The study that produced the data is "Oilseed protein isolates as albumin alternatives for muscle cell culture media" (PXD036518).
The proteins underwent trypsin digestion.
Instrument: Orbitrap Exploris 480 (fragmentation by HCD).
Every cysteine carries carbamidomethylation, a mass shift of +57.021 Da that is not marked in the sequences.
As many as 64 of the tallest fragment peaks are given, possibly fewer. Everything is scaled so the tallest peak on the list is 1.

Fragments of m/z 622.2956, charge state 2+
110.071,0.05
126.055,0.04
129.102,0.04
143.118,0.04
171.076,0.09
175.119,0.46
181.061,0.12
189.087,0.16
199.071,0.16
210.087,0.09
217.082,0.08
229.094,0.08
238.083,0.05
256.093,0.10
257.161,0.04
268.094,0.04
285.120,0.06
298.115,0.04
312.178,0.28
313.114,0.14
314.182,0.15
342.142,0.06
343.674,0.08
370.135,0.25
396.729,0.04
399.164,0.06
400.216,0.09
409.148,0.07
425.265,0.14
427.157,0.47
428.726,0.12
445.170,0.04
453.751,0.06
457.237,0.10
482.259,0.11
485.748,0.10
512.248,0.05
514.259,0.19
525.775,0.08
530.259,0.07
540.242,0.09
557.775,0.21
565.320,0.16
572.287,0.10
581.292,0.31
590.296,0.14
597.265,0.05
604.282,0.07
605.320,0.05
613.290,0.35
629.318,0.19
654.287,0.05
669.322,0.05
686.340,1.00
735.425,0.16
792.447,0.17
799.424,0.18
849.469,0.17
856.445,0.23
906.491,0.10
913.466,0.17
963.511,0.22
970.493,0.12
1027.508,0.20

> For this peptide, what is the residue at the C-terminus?
R, arginine.

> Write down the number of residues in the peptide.
The peptide is 13 residues long.

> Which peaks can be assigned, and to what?
175.119: y1 +R; 312.178: y2 +H; 425.265: y3 +L; 629.318: y5 +GM(ox); 686.340: y6 +G; 343.674: y6(2+); 799.424: y7 +L; 400.216: y7(2+); 856.445: y8 +G; 428.726: y8(2+); 913.466: y9 +G; 457.237: y9(2+); 970.493: y10 +G; 485.748: y10(2+); 1027.508: y11 +G; 514.259: y11(2+); 557.775: y12(2+) +S; 217.082: b2 +ES; 445.170: b6; 565.320: y5-CH4SO; 735.425: y7-CH4SO; 792.447: y8-CH4SO; 396.729: y8-CH4SO(2+); 849.469: y9-CH4SO; 906.491: y10-CH4SO; 453.751: y10-CH4SO(2+); 963.511: y11-CH4SO; 482.259: y11-CH4SO(2+); 525.775: y12-CH4SO(2+); 199.071: b2-H2O; 256.093: b3-H2O; 313.114: b4-H2O; 370.135: b5-H2O; 427.157: b6-H2O; 540.242: b7-H2O; 597.265: b8-H2O; 654.287: b9-H2O; 189.087: a2; 590.296: prec-CH4SO(2+); 613.290: prec-H2O(2+); 229.094: int(GGGG); 110.071: H immonium

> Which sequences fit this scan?
ESGGGGLGGM(ox)LHR [99%]

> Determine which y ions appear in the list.
y1, y2, y3, y5, y6, y7, y8, y9, y10, y11 and y12.

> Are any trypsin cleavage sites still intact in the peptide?
It has none.

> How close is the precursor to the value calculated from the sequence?
Referenced to the computed m/z of 622.2960, the error is -0.7 ppm.